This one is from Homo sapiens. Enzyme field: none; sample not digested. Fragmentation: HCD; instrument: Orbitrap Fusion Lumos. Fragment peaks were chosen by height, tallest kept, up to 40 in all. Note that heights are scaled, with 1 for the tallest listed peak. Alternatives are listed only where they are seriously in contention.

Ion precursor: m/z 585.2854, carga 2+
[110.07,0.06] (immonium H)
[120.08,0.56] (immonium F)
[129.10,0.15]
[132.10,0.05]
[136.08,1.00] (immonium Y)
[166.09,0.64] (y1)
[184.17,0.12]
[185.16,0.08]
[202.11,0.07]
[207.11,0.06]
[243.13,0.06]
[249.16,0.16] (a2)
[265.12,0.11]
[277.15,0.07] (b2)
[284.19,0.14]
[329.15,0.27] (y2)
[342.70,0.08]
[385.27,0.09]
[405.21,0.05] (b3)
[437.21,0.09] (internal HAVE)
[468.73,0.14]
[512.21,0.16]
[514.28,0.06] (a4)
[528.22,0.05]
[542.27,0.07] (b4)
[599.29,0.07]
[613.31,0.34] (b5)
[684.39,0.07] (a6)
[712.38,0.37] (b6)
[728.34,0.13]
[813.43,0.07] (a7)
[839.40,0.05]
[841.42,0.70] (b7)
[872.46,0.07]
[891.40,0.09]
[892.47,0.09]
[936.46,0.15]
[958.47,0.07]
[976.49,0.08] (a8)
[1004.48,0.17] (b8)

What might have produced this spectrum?
#1 LYQHAVEYF: 99%